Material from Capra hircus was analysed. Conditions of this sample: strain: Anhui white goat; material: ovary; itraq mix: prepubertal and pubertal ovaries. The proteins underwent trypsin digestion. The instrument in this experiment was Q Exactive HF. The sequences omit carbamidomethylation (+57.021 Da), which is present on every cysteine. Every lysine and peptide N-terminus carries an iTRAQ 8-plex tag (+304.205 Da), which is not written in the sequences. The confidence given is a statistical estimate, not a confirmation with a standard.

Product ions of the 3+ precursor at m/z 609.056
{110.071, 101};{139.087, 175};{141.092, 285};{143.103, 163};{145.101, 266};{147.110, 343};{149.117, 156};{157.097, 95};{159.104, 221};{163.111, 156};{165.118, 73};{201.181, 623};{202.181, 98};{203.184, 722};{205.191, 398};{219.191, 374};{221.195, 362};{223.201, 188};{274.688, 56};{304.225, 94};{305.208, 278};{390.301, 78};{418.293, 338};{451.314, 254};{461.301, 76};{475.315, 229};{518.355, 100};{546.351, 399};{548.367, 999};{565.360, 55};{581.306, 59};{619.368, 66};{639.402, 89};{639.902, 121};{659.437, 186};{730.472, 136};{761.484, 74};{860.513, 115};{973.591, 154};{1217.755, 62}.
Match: LGAIAKDPK (prob. 99%)
Mods: only the fixed ones
Formula: C62[13C]21H145N20[15N]3O21
Calculated mass: 1824.1601 Da
Protein match: Collagen type VI alpha 2 chain (COL6A2, A0A8C2P5N3)
Protein positions: 718-726
Observed mass: 1824.146 Da
Fragment assignments:
{110.071, 101} unknown;{139.087, 175} unknown;{141.092, 285} unknown;{143.103, 163} unknown;{145.101, 266} unknown;{147.110, 343} unknown;{149.117, 156} unknown;{157.097, 95} unknown;{159.104, 221} unknown;{163.111, 156} unknown;{165.118, 73} unknown;{201.181, 623} unknown;{202.181, 98} unknown;{203.184, 722} unknown;{205.191, 398} unknown;{219.191, 374} unknown;{221.195, 362} unknown;{223.201, 188} unknown;{274.688, 56} y2++;{304.225, 94} unknown;{305.208, 278} cleaved tag;{390.301, 78} a1;{418.293, 338} b1;{451.314, 254} y1;{461.301, 76} unknown;{475.315, 229} b2;{518.355, 100} a3;{546.351, 399} b3;{548.367, 999} y2;{565.360, 55} unknown;{581.306, 59} unknown;{619.368, 66} int. AKD;{639.402, 89} b7++;{639.902, 121} b7++ isotope;{659.437, 186} b4;{730.472, 136} b5;{761.484, 74} unknown;{860.513, 115} unknown;{973.591, 154} unknown;{1217.755, 62} unknown.